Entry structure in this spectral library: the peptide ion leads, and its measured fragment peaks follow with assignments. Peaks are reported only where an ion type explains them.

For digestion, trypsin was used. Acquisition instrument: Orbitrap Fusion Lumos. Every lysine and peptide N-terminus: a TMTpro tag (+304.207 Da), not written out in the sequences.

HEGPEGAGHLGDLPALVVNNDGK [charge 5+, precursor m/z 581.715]
110.071=6 imm. H
141.102=3 internal-PA-CO
169.096=3 internal-PA
214.118=4 internal-VN
229.092=3 internal-NN
230.076=2 internal-ND
282.181=6 internal-LPA
286.161=3 b2++
305.214=9 intact tag
314.671=10 b3++
392.862=9 b9+++
427.719=9 b5++
442.271=15 b1
449.561=4 b11+++
451.318=14 y1
487.904=100 b12+++
491.748=4 b7++
508.339=47 y2
525.599=45 b13+++
557.950=32 b14+++
588.787=29 b9++
623.366=21 y3
628.335=8 b3
645.329=16 b10++
673.840=6 b11++
674.344=6 b11++ M+1
731.353=80 b12++
737.412=8 y4
787.894=83 b13++
834.431=12 y5-NH3
836.418=13 b14++
851.447=9 y5
862.932=3 b15-H2O++
871.939=76 b15++
928.480=12 b16++
933.493=3 y6-NH3
1039.508=5 b8
Confidence: confident, 99%

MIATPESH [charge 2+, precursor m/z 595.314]
110.071=37 imm. H
156.077=82 y1
225.098=29 y2-H2O
227.103=11 internal-PE
243.108=67 y2
305.214=14 intact tag
314.135=11 internal-PES
354.140=4 y3-H2O
372.151=8 y3
408.261=14 a1
436.255=57 b1
451.192=13 y4-H2O
469.204=54 y4
549.339=55 b2
570.250=11 y5
586.306=13 prec-H2O++
592.381=6 a3
620.376=100 b3
623.279=5 y6-H2O
693.430=18 a4
703.414=29 b4-H2O
721.423=93 b4
919.529=6 a6
947.517=22 b6
1016.536=8 b7-H2O
Confidence: confident, 99%

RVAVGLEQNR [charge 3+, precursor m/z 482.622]
175.119=79 y1
305.214=47 intact tag
316.215=21 b3++
394.260=24 b5++
417.219=47 y3
450.801=65 b6++
515.323=96 b7++
543.355=53 b2-NH3
614.393=55 b3-NH3
716.368=100 y6
815.436=46 y7
886.474=53 y8
985.541=68 y9
Confidence: confident, 99%

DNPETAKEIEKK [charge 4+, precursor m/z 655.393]
305.214=49 intact tag
420.241=100 b1
442.315=14 y2++
451.320=54 y1
506.291=11 a2
506.836=17 y3++
534.283=85 b2
563.036=9 y6+++
563.381=28 y4++
682.884=32 b7++
695.762=56 y10+++
733.777=33 y11+++
734.112=51 y11+++ M+1
747.408=27 b8++
760.377=34 b4
930.094=12 y8++
932.464=13 b6
1043.145=25 y10++
1254.784=8 y5
Confidence: confident, 99%